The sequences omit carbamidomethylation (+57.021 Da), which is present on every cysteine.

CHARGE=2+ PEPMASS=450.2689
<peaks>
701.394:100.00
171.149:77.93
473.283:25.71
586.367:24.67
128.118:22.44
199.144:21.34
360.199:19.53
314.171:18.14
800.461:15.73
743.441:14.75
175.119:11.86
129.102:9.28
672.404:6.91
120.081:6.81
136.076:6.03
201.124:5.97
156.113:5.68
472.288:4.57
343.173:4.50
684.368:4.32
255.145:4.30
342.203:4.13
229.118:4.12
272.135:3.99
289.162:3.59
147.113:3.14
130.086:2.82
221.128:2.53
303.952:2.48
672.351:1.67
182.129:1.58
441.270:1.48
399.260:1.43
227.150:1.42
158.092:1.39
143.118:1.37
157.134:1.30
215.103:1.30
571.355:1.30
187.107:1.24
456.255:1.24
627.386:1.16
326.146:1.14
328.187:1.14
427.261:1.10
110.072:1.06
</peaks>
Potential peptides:
#1 VVDLLANR | secure, 99%
Chemical formula: C39H70N12O12
Monoisotopic mass: 898.5236 Da
Intensity explained: 77%
Cleavages seen: 7 of 7
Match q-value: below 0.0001
Organism: Mus musculus
Observed mass: 898.523 Da
Residues whose order the peaks leave open: none
Peak identities: 701.394 y6, 171.149 a2, 473.283 y4, 586.367 y5, 199.144 b2, 360.199 y3, 314.171 b3, 800.461 y7, 175.119 y1, 201.124 DL-CO internal, 343.173 y3-NH3, 684.368 y6-NH3, 342.203 DLL internal, 229.118 DL internal, 272.135 y2-NH3, 289.162 y2, 441.270 VDLL internal, 158.092 y1-NH3, 215.103 VD internal, 187.107 VD-CO internal, 456.255 y4-NH3, 328.187 VDL internal

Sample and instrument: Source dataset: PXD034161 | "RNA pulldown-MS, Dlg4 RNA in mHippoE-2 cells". Taxon: Mus musculus. Biotinylated synthetic RNA baits (A or m6A) on streptavidin-agarose incubated with mHippoE-2 cell lysate, washed at least five times, eluted with free biotin; LC-MS/MS on Q Exactive HF. Experimental condition: strain: mHippoE-2; material: hippocampal cell line lysate; extract: RNA pulldown, streptavidin-agarose, biotin elution. The protease here was trypsin. Acquisition instrument: Q Exactive HF.